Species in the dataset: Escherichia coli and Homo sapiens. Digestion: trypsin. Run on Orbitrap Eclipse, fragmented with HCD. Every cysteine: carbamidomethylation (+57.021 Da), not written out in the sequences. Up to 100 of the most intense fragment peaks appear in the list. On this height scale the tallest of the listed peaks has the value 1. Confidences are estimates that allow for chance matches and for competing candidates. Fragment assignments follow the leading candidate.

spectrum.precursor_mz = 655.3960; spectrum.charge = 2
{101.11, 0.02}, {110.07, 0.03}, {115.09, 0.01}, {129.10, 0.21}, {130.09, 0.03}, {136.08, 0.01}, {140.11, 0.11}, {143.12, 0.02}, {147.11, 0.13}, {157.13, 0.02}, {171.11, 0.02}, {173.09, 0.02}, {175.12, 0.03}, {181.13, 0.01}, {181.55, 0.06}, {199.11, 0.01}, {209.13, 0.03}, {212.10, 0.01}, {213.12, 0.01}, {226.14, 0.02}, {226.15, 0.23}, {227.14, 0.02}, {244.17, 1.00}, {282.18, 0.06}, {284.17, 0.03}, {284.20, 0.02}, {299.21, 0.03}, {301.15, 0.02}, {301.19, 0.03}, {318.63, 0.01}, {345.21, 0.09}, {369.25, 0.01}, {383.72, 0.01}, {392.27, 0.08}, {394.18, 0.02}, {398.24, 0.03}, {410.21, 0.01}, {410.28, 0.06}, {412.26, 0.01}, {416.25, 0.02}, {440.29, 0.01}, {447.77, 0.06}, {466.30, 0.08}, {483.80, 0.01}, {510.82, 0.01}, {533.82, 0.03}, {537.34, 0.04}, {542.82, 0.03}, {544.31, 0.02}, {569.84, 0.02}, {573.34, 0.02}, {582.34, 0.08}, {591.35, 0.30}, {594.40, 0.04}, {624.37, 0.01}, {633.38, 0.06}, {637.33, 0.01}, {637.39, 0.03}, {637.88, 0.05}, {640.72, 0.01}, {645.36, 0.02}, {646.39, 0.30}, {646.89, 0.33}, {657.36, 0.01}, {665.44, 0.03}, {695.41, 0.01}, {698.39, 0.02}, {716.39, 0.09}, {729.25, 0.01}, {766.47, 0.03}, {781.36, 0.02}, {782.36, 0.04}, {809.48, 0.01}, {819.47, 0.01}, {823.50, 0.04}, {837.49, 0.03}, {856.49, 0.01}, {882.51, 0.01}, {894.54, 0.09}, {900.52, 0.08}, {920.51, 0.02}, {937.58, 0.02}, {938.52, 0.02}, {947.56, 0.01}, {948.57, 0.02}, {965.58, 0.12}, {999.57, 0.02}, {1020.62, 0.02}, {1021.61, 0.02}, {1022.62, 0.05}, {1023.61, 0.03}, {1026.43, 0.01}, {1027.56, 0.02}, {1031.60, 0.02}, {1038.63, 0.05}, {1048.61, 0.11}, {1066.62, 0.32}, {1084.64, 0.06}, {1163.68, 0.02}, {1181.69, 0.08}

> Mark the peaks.
  147.11 y1
  244.17 y2
  345.21 y3
  416.25 y4
  544.31 y6
  645.36 y7
  716.39 y8
  900.52 y9
  1084.64 y10
  542.82 y10^2
  1181.69 y11
  591.35 y11^2
  226.15 b2
  410.28 b3
  594.40 b4
  665.44 b5
  823.50 b7
  412.26 b7^2
  894.54 b8
  447.77 b8^2
  965.58 b9
  1066.62 b10
  533.82 b10^2
  1163.68 b11
  582.34 b11^2
  129.10 y1-H2O
  130.09 y1-NH3
  227.14 y2-NH3
  398.24 y4-H2O
  698.39 y8-H2O
  882.51 y9-H2O
  209.13 b2-NH3
  392.27 b3-H2O
  947.56 b9-H2O
  1048.61 b10-H2O
  573.34 b11-H2O^2
  101.11 a1
  937.58 a9
  1038.63 a10
  646.39 precursor-H2O^2
  171.11 internal-TP-CO
  173.09 internal-AT
  199.11 internal-TP
  282.18 internal-PK(+56.03)
  301.15 internal-ATGA
  369.25 internal-K(+56.03)K(+56.03)
  440.29 internal-K(+56.03)K(+56.03)A
  466.30 internal-PK(+56.03)K(+56.03)
  537.34 internal-PK(+56.03)K(+56.03)A
  695.41 internal-PK(+56.03)K(+56.03)ATG
  646.89 precursor-H2O^2 13C
  948.57 b9-H2O 13C

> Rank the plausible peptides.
{"KPK(+56.03)K(+56.03)ATGAATPK": "90%"}

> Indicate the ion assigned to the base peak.
m/z 244.17, ion y2, the last 2 residues (PK), charge 1+.

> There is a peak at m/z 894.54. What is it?
That's b8 at m/z 894.54, in other words the first 8 residues (KPKKATGA), charge 1+.

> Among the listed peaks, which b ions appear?
b2, b3, b4, b5, b7, b8, b9, b10 and b11.